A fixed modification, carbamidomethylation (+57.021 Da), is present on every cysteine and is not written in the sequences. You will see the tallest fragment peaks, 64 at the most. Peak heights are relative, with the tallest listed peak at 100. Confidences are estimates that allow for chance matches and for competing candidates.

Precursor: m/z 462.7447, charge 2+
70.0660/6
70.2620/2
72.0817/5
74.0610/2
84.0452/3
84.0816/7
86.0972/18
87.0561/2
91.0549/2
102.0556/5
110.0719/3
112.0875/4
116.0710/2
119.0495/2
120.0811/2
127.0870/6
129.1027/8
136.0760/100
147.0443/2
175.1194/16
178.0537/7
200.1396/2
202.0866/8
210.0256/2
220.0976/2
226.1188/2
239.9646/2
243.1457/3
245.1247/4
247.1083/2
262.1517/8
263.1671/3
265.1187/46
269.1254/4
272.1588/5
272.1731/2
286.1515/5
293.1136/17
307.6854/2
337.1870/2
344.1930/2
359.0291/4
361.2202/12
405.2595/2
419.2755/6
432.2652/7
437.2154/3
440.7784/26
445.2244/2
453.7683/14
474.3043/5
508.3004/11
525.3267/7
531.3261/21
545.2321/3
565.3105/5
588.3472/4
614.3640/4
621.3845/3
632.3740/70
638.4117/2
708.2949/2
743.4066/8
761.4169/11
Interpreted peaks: 175.1194 is y1 +R, 262.1517 is y2 +S, 361.2202 is y3 +V, 474.3043 is y4 +L, 531.3261 is y5 +G, 632.3740 is y6 +T, 761.4169 is y7 +E, 293.1136 is b2 +YE, 245.1247 is y2-NH3, 344.1930 is y3-NH3, 614.3640 is y6-H2O, 307.6854 is y6-H2O(2+), 743.4066 is y7-H2O, 265.1187 is a2, 272.1588 is int. TGL, 72.0817 is immonium V, 74.0610 is immonium T, 84.0452 is immonium E-H2O, 86.0972 is immonium L/I, 102.0556 is immonium E, 112.0875 is immonium R-NH3, 136.0760 is immonium Y
Hits:
- YETGLVSR: very strong, 99%
Mods: none
Calculated mass: 923.4712 Da
Explained intensity: 67%
Bonds covered: 7 of 7
From protein: Putative Cytochrome-b5 reductase (NITINOP_2221, A0A0S4KV26)
Position in protein: 82-89
Organism: Candidatus Nitrospira
Stretches of unproven order: none

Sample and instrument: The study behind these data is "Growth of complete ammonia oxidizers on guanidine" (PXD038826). Sample source (organism): Candidatus Nitrospira inopinata. Cells lysed in urea/thiourea, reduced with DTT, alkylated with iodoacetamide, trypsin digested, desalted on C18 ZipTips; nanoLC-MS on Q Exactive HF, Orbitrap MS 350-1550 m/z at 120,000 resolution. The proteins underwent trypsin digestion. Acquisition details: instrument Q Exactive HF, fragmentation HCD.